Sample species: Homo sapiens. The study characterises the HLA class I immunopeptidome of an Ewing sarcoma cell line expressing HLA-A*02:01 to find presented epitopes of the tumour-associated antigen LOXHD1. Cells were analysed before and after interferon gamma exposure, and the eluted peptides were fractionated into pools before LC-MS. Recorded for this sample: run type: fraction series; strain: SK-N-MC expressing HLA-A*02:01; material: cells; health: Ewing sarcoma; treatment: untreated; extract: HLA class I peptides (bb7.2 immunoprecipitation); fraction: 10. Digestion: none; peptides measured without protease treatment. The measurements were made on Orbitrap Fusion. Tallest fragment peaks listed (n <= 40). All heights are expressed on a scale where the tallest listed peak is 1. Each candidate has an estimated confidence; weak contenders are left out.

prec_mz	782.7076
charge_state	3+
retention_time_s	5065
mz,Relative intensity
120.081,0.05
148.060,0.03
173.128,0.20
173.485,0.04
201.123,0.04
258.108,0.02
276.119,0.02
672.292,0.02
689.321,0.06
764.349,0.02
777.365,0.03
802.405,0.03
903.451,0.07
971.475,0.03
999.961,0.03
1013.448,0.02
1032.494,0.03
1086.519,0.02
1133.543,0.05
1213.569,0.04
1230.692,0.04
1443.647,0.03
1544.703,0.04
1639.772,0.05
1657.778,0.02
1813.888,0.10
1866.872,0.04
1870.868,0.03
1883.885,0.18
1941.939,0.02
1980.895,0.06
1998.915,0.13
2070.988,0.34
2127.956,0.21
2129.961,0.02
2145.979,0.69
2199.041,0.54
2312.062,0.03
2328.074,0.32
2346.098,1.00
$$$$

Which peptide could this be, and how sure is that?
SIFDGFRDFQTETIRQEQE [0.99]

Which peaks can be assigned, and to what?
148.060  y1
276.119  y2
689.321  y5
802.405  y6
903.451  y7
1032.494  y8
1133.543  y9
1883.885  y15
1998.915  y16
999.961  y16++
2145.979  y17
201.123  b2
1213.569  b10
1443.647  b12
1544.703  b13
1657.778  b14
1813.888  b15
1941.939  b16
971.475  b16++
2070.988  b17
2199.041  b18
258.108  y2-H2O
672.292  y5-NH3
1866.872  y15-NH3
1980.895  y16-H2O
2127.956  y17-H2O
1639.772  b14-H2O
173.128  a2
2346.098  p
120.081  immonium F

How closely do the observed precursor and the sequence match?
Theory gives m/z 782.7047; the error is then +3.6 ppm.